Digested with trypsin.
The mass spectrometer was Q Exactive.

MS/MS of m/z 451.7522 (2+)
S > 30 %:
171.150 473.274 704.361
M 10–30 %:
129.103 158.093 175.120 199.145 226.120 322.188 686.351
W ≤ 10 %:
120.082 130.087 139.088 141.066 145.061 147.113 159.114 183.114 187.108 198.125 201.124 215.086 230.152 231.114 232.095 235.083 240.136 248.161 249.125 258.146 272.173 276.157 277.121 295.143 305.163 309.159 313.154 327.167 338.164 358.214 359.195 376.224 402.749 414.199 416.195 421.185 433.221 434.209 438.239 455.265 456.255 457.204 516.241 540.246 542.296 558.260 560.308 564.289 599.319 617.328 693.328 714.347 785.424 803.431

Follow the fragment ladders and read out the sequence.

In neutral form, the 2+ precursor at m/z 451.7522 has a mass of 901.490 Da.

y ladder (C-terminus first), start = water + proton (19.018):
y1 147.113: +128.095 = K
y2 248.161: +101.048 = T
y3 376.224: +128.063 = Q
y4 473.274: +97.050 = P
y5 560.308: +87.034 = S
y6 617.328: +57.020 = G
y7 704.361: +87.033 = S
y8 803.431: +99.070 = V
Interval from the last y ion to the full peptide (MH+): 99.07 = V

For the matched peptide, VVSGSPQTK, the calculated mass is 901.487 Da.

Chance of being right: 0.99
Fragment annotation: [(704.361, "y(7)"), (171.150, "a(2)"), (473.274, "y(4)"), (199.145, "b(2)"), (226.120, "int. PQ"), (129.103, "y(1)-H2O"), (686.351, "y(7)-H2O"), (617.328, "y(6)"), (803.431, "y(8)"), (147.113, "y(1)"), (560.308, "y(5)"), (327.167, "int. PQT"), (248.161, "y(2)"), (130.087, "y(1)-NH3"), (785.424, "y(8)-H2O"), (455.265, "y(4)-H2O"), (187.108, "int. VS"), (542.296, "y(5)-H2O"), (295.143, "int. SPQ-H2O"), (376.224, "y(3)"), (232.095, "int. SGS"), (198.125, "int. PQ-CO"), (230.152, "y(2)-H2O"), (599.319, "y(6)-H2O"), (414.199, "int. SPQT"), (159.114, "int. VS-CO"), (358.214, "y(3)-H2O"), (309.159, "int. PQT-H2O"), (359.195, "y(3)-NH3"), (145.061, "int. SG"), (313.154, "int. SPQ")]